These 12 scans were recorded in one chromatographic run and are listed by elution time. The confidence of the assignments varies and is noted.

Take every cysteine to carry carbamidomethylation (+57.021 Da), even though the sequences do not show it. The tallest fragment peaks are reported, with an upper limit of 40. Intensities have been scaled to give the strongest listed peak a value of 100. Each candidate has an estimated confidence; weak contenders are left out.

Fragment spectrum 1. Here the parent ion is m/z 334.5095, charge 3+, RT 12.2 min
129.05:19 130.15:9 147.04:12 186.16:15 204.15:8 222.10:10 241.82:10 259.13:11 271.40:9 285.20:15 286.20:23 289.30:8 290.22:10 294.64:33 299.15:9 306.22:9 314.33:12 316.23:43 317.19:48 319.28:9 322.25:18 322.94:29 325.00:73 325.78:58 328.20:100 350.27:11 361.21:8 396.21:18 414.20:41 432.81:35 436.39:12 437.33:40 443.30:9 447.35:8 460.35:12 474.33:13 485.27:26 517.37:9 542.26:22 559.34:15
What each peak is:
147.04: y1
259.13: y5++
285.20: b2
294.64: y6++
396.21: b3-H2O
414.20: b3
432.81: y8++
460.35: y4
485.27: b4
517.37: y5
542.26: b5
Match: HFEAGQGKK
Reliability: high, 99%

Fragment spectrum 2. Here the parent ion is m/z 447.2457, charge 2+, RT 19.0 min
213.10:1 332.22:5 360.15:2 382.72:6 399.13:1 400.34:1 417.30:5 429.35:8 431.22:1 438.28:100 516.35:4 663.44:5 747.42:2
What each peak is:
213.10: b2-H2O
332.22: y5++
360.15: b3-H2O
382.72: y6++
417.30: y3
438.28: precursor-H2O++
516.35: y4
663.44: y5
Match: ETFVNRK
Reliability: high, 99%

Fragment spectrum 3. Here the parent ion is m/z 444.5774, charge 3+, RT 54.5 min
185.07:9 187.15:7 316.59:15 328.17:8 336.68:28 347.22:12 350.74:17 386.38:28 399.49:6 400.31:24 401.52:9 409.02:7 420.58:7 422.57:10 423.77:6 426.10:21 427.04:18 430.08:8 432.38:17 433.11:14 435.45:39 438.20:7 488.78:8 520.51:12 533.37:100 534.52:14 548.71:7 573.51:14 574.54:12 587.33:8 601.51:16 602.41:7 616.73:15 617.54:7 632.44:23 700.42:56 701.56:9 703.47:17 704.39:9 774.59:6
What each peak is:
187.15: b2
316.59: y6++
347.22: y3
350.74: b6++
400.31: b7++
533.37: y5
534.52: y5 isotope
573.51: y10++
587.33: b5
616.73: y11++
632.44: y6
700.42: b6
701.56: b6 isotope
Match: VSREDIVSVAEK
Reliability: high, 99%

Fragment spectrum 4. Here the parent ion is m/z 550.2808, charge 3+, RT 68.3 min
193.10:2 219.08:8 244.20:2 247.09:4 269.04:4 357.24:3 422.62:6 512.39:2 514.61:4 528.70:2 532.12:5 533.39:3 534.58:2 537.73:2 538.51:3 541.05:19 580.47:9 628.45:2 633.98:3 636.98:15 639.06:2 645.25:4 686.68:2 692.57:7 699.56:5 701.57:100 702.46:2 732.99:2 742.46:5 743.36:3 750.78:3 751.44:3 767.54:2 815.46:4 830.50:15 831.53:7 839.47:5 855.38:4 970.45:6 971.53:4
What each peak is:
219.08: a2
247.09: b2
357.24: y3-NH3
580.47: y10++
636.98: y11++
751.44: y13++
Match: M(ox)VELECPSIISQVK
Reliability: medium, 75%

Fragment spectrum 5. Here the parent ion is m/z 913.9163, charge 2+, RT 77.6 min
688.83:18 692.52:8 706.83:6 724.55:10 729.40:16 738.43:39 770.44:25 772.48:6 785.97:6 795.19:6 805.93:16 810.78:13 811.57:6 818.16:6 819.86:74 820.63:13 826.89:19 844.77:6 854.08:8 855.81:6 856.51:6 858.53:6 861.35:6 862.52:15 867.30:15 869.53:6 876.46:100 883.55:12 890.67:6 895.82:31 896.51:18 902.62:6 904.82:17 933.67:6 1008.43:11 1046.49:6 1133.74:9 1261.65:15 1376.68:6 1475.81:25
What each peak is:
688.83: b11++
738.43: b12++
819.86: b13++
876.46: b14++
883.55: b7
904.82: precursor-H2O++
1133.74: b9
1261.65: b10
1376.68: b11
1475.81: b12
Match: HMLEKEDSYQDVYLG
Reliability: high, 99%

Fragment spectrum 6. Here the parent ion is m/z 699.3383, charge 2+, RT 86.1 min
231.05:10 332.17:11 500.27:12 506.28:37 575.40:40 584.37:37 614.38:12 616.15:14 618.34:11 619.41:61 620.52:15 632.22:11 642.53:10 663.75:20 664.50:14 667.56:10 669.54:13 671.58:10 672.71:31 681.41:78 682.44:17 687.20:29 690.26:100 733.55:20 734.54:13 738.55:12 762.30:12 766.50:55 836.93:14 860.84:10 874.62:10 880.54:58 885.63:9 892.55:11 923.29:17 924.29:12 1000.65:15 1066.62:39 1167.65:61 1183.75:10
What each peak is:
231.05: b2
332.17: b3
500.27: b4-H2O
506.28: y5
575.40: y10-H2O++
584.37: y10++
614.38: b5-H2O
619.41: y6
620.52: y6 isotope
632.22: b5
690.26: precursor-H2O++
762.30: b6-NH3
766.50: y7
880.54: y8
892.55: b7
1066.62: y9
1167.65: y10
Match: TETWNFINTGSK
Reliability: high, 99%

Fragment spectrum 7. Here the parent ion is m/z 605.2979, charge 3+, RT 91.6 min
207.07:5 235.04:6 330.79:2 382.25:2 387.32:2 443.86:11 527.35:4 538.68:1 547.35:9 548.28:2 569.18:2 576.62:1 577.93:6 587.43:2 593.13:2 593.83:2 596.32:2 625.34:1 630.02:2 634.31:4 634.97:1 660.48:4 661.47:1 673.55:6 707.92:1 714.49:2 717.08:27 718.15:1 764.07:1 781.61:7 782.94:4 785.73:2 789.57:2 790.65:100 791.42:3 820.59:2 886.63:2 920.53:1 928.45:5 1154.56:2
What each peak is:
207.07: a2
382.25: b3
443.86: y7++
527.35: y13+++
547.35: y4
548.28: y4 isotope
577.93: b10++
634.31: b11++
660.48: y5
661.47: y5 isotope
673.55: y11++
717.08: y12++
781.61: y13-H2O++
790.65: y13++
886.63: y7
928.45: b8
1154.56: b10
Match: SFFSSKEDPELCVLR
Reliability: high, 99%

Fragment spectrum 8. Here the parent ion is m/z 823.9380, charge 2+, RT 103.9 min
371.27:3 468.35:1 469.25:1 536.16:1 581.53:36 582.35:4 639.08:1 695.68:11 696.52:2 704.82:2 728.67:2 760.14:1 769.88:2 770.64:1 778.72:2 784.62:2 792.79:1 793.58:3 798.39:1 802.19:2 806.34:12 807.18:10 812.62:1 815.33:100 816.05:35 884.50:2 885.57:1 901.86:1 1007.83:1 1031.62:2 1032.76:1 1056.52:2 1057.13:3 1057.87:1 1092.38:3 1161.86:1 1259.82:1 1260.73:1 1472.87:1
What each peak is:
581.53: y9++
695.68: y11++
815.33: precursor-H2O++
884.50: y7-NH3
885.57: y7-NH3 isotope
1031.62: y8-NH3
1032.76: y8-NH3 isotope
Match: QELDLFTCLRPVR
Reliability: high, 99%

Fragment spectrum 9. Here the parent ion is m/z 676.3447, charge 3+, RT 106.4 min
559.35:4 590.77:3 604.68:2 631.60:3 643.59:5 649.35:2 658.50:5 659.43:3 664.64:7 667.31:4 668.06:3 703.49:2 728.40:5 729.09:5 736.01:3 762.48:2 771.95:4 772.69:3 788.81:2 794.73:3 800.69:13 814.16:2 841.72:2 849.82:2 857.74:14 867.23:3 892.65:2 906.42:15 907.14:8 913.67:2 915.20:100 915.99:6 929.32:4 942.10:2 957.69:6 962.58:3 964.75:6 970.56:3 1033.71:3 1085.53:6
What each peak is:
771.95: y14++
800.69: y15++
857.74: y16++
906.42: y17-NH3++ or y17-H2O++
915.20: y17++
1085.53: y9
Match: VVDNGSGIEAEDLGLVFHR
Reliability: high, 99%

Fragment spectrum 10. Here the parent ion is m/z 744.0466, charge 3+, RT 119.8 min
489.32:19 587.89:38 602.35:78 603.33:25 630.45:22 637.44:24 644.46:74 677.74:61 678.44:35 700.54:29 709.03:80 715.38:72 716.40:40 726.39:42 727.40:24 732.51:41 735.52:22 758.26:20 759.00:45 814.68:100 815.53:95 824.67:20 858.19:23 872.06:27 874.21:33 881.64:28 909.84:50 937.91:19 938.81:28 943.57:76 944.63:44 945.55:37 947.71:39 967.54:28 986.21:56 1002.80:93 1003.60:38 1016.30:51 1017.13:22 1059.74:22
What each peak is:
489.32: y4
587.89: b10++
602.35: y5
603.33: y5 isotope
644.46: b11++
709.03: b12++
715.38: y6
716.40: y6 isotope
758.26: b13++
814.68: y7
874.21: y15++
943.57: y8
944.63: y8 isotope
947.71: y16++
986.21: b17++
1016.30: y17++
Match: AQHFNSKDDMIEVLINDLK
Reliability: high, 99%

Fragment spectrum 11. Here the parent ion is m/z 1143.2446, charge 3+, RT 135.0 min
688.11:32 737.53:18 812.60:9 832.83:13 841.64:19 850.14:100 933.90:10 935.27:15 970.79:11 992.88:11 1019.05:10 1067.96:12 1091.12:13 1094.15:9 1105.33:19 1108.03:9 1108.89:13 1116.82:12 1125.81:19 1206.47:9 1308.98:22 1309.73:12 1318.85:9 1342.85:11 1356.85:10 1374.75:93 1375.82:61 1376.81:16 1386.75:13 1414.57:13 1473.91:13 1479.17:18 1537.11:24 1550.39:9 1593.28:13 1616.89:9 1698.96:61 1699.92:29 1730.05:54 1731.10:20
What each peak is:
688.11: y11++
737.53: y12++
812.60: b7
850.14: y14++
935.27: y16++
970.79: y17++
1105.33: y29+++
1108.89: y19++
1308.98: y23++
1374.75: y11
1473.91: y12
1479.17: y26++
1593.28: b28++
1616.89: b15
1698.96: y14
1699.92: y14 isotope
1730.05: b16
1731.10: b16 isotope
Match: DLKDLNLAEEAYLAGLPQVPNNYNIYDHPK
Reliability: fairly high, 90%

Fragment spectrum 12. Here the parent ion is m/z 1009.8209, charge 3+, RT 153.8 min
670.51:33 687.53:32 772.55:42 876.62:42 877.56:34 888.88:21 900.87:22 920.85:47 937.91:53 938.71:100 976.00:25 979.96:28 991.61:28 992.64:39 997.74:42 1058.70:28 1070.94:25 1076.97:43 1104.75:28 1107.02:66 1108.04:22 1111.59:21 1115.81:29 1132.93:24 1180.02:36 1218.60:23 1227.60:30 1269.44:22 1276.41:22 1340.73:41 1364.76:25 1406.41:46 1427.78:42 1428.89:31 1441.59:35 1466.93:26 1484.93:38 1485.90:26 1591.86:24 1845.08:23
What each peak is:
670.51: b6
772.55: b13++
876.62: y8
920.85: y16++
1058.70: y18++
1076.97: b18++
1115.81: y19++
1180.02: y20++
1340.73: y11
1427.78: y12
1428.89: y12 isotope
1441.59: b25++
1484.93: y13
1485.90: y13 isotope
Match: AQDELLQNIYQQVGSDWYDVMEALAK
Reliability: fairly high, 90%

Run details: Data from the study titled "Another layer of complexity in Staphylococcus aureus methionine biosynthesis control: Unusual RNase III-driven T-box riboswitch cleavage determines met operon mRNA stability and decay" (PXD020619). The sample was obtained from Staphylococcus aureus subsp. aureus str. Newman. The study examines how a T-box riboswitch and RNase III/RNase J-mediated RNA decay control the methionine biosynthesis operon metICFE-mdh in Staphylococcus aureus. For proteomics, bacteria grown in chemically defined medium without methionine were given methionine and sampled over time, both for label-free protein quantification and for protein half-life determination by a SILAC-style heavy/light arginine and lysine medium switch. The protease here was trypsin. The fragmentation method was CID. Expect fragment mass errors of up to 0.5 m/z.